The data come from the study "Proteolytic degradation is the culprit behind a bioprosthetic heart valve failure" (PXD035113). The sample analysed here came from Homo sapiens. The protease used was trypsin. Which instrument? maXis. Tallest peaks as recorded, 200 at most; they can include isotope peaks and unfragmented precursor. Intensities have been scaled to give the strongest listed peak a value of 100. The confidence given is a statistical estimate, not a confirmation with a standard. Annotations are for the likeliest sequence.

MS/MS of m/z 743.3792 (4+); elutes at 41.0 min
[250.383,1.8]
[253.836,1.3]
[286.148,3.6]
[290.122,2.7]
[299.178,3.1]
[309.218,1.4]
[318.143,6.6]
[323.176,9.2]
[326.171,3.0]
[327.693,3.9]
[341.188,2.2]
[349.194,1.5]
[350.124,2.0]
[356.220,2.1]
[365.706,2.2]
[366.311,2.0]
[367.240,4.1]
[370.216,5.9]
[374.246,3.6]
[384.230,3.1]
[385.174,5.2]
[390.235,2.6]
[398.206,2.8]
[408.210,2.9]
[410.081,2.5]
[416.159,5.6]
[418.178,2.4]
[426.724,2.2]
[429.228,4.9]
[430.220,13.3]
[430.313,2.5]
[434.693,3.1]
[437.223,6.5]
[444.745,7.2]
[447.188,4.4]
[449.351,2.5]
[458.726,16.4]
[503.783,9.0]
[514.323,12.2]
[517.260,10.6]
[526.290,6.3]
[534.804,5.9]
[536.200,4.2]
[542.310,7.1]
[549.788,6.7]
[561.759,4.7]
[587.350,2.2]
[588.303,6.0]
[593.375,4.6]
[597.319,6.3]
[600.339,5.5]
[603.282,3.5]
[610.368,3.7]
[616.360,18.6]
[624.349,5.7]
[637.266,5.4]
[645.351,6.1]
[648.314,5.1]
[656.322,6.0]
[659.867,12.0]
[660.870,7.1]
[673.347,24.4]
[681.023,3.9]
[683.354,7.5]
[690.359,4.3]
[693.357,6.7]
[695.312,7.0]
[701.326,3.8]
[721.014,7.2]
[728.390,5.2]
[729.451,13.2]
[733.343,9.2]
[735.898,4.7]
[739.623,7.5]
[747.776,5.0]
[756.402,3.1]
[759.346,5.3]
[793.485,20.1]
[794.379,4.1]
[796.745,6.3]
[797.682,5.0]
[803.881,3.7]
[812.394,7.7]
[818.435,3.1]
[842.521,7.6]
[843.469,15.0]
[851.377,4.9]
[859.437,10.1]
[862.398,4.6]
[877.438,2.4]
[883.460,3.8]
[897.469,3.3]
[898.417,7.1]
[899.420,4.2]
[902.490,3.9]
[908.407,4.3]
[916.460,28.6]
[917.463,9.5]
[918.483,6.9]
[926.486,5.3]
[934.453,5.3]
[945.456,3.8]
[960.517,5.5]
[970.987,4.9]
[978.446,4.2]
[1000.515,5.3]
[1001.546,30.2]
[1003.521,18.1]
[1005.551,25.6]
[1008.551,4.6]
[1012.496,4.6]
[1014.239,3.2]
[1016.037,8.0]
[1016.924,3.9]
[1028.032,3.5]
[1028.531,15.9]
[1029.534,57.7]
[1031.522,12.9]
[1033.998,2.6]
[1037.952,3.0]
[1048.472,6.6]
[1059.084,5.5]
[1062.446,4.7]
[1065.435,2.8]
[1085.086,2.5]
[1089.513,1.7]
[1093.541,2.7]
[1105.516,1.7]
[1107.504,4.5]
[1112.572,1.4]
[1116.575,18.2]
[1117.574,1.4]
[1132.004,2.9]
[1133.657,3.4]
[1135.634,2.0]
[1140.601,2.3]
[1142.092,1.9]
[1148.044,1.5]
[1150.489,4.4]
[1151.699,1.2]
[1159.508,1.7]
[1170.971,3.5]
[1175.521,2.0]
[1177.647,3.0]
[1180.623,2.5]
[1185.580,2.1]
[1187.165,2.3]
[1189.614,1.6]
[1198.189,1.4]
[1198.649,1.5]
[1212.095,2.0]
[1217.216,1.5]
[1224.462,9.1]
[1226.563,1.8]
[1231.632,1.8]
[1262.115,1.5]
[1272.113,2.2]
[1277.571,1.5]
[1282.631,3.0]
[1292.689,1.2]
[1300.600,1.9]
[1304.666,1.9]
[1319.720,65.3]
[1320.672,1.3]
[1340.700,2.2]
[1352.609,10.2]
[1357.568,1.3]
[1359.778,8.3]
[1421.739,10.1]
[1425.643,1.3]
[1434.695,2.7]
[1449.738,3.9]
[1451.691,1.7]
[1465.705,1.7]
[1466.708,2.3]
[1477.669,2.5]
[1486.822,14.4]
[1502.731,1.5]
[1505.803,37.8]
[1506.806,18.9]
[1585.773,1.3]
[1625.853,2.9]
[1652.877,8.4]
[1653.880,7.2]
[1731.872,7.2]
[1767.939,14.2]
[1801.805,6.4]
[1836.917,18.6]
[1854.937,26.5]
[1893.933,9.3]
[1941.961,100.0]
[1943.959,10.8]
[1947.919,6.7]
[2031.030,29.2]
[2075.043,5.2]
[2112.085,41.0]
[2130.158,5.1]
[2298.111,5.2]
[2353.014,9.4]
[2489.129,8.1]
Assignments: y5 593.375; y7 +LS 793.485; y9 +PN(+0.98) 1005.551; y10 +K 1133.657; y12 +GE 1319.720; y13 +W 1505.803; y14 +F 1652.877; y16 +SD 1854.937; y17 +S 1941.961; y18(2+) +L 1028.032; y19 +G 2112.085; y20 +W 2298.111; b3 +KHY 429.228; b4 +L 542.310; b5 +M 673.347; b6 +W 859.437; b6(2+) 430.220; b7 +G 916.460; b7(2+) 458.726; b8 +L 1029.534; b9 +S 1116.575; b12 +SDF 1465.705; b12(2+) 733.343; b18(2+) 1089.513; y14-NH3(2+) 818.435; y16-H2O 1836.917; b5-NH3 656.322; b8-NH3 1012.496; b9-H2O(2+) 549.788; b10-H2O 1185.580; b11-H2O 1300.600; b16-H2O 1947.919; b21-H2O(2+) 1262.115; a8 1001.546; internal PN(+0.98)L 326.171; b7 13C 917.463; b9 13C 1117.574; b12 13C 1466.708; y13 13C 1506.806; y14 13C 1653.880
Ranked matches:
#1 KHYLMWGLSSDFWGEKPN(+0.98)LSYIIGK	almost certain, 98%
Modifications: deamidation on N18
Mass error: +3.1 ppm
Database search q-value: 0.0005
From protein: Complement C3 (C3, P01024)
Observed mass: 2969.488 Da
Order not shown by the fragments: K1-Y3, S10-D11, G14-E15, P17-N18, L19-S20, Y21-K25